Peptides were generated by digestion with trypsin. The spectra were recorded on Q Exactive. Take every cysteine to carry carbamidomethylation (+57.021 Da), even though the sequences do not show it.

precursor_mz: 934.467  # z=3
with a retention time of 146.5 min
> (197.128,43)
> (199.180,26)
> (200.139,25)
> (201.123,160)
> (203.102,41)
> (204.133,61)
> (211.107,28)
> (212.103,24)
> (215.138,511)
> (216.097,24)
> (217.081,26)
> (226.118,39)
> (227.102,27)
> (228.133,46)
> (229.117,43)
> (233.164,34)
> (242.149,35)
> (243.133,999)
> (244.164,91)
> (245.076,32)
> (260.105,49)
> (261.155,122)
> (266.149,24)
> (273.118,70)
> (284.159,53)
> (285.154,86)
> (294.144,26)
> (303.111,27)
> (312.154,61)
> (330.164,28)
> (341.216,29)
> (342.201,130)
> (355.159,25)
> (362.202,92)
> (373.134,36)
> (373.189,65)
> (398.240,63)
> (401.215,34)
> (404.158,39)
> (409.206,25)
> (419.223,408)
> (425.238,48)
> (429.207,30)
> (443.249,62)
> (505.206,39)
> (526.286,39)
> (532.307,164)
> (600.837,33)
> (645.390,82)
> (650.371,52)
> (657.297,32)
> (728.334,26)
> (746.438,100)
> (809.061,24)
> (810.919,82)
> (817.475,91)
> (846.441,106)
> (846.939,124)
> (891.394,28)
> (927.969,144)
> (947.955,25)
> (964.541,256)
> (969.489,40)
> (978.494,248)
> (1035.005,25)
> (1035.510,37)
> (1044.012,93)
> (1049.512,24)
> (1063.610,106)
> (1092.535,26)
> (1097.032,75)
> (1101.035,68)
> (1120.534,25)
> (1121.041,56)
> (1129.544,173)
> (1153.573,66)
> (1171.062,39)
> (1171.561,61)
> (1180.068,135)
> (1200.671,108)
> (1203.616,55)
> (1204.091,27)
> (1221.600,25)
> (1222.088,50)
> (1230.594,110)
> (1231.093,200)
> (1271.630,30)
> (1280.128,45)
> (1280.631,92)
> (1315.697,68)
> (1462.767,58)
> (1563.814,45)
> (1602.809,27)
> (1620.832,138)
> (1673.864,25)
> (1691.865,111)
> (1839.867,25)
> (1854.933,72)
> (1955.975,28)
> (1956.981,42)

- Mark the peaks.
  int(VT) = 201.123 | int(TT) = 203.102 | y(2) = 204.133 | int(EV-H2O) = 211.107 | a(2) = 215.138 | int(GTG) = 216.097 | int(EV) = 229.117 | b(2) = 243.133 | y(3) = 261.155 | int(TGN) = 273.118 | int(GNM) = 303.111 | int(EVT-H2O) = 312.154 | int(EVT) = 330.164 | b(3) = 342.201 | y(4) = 362.202 | y(5)-H2O = 401.215 | int(TGNM) = 404.158 | y(5) = 419.223 | b(4)-H2O = 425.238 | b(4) = 443.249 | b(5)-H2O = 526.286 | y(6) = 532.307 | y(12)(2+) = 600.837 | y(7) = 645.390 | y(8) = 746.438 | y(16)(2+) = 810.919 | y(9) = 817.475 | y(17)(2+) = 846.441 | y(17)(2+)+i = 846.939 | y(18)(2+) = 927.969 | y(10) = 964.541 | y(19)-H2O(2+) = 969.489 | y(19)(2+) = 978.494 | y(20)-H2O(2+) = 1035.005 | y(20)-H2O(2+)+i = 1035.510 | y(20)(2+) = 1044.012 | y(11) = 1063.610 | y(21)(2+) = 1101.035 | y(22)-H2O(2+) = 1120.534 | y(22)-NH3(2+) = 1121.041 | y(22)(2+) = 1129.544 | y(23)-H2O(2+) = 1171.062 | y(23)-NH3(2+) = 1171.561 | y(23)(2+) = 1180.068 | y(12) = 1200.671 | y(24)-NH3(2+) = 1222.088 | y(24)(2+) = 1230.594 | y(24)(2+)+i = 1231.093 | y(25)(2+) = 1280.128 | y(25)(2+)+i = 1280.631 | y(13) = 1315.697 | y(14) = 1462.767 | y(15) = 1563.814 | y(16)-H2O = 1602.809 | y(16) = 1620.832 | y(17)-H2O = 1673.864 | y(17) = 1691.865 | y(18) = 1854.933 | y(19) = 1955.975 | y(19)+i = 1956.981

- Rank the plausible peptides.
  * LEVTTGNMTYAGTFDHVFATLIGTGGK | 99%

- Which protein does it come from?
  Uncharacterized protein (LOC115573999, A0A671WVG5), residues 62 to 88.

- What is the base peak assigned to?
  Assignment for m/z 243.133: b(2), i.e. the first 2 residues (LE), charge 1+.

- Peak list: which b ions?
  b2, b3 and b4.

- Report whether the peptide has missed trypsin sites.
  No missed cleavages.